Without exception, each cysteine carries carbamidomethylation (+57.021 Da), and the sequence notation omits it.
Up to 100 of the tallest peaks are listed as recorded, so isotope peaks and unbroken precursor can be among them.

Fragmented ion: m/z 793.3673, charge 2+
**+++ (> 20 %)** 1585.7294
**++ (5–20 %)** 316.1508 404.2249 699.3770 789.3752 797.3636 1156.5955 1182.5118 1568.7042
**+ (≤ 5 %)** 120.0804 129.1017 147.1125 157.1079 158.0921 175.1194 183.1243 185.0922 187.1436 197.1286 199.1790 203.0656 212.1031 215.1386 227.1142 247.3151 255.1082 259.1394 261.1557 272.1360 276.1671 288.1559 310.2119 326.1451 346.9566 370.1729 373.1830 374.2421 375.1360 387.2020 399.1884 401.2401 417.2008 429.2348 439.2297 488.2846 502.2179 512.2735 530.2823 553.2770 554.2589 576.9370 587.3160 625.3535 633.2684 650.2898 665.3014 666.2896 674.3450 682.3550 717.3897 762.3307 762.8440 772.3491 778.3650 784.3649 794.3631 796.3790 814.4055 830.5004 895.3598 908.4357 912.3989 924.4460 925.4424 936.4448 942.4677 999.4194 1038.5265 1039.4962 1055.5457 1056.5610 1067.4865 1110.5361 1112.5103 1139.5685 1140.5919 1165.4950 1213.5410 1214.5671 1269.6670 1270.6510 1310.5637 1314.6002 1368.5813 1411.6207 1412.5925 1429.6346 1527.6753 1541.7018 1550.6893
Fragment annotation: 120.0804 [F immonium], 157.1079 [y1-H2O], 158.0921 [y1-NH3], 175.1194 [y1], 255.1082 [b2-NH3], 259.1394 [y2-NH3], 272.1360 [b2], 276.1671 [y2], 316.1508 [int(ISD)], 373.1830 [b3], 375.1360 [int(MDQ)], 387.2020 [y3-NH3], 399.1884 [y6++], 404.2249 [y3], 417.2008 [int(TISD)], 587.3160 [b5], 633.2684 [y5-NH3], 650.2898 [y5], 674.3450 [b6], 772.3491 [b7-NH3], 784.3649 [prec-H2O++], 789.3752 [b7], 797.3636 [y6], 895.3598 [y7-NH3], 912.3989 [y7], 936.4448 [b8], 999.4194 [y8], 1039.4962 [a9], 1067.4865 [b9], 1112.5103 [y9], 1165.4950 [b10-NH3], 1182.5118 [b10], 1310.5637 [b11], 1314.6002 [y11], 1411.6207 [b12], 1412.5925 [y12-NH3], 1429.6346 [y12], 1585.7294 [prec]
Leading candidate: RDTTISDFMDQTR
Confidence: 99%
Mods: none
Theoretical neutral mass: 1584.7202 Da
Bonds covered: 12 of 12
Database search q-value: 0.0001
Measured neutral mass: 1584.720 Da
Order taken from the database: none

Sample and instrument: Species in the dataset: Spodoptera frugiperda and Trichoplusia ni. Sample details: strain: High Five; material: cells; extract: tryptic peptides, high pH reversed-phase prefractionated; method: MaxQuant Andromeda peak list, HCD FTMS. The proteins were cleaved with trypsin. These are deconvoluted peaks, so an ion of higher charge, the precursor included, can appear at its 1+ m/z.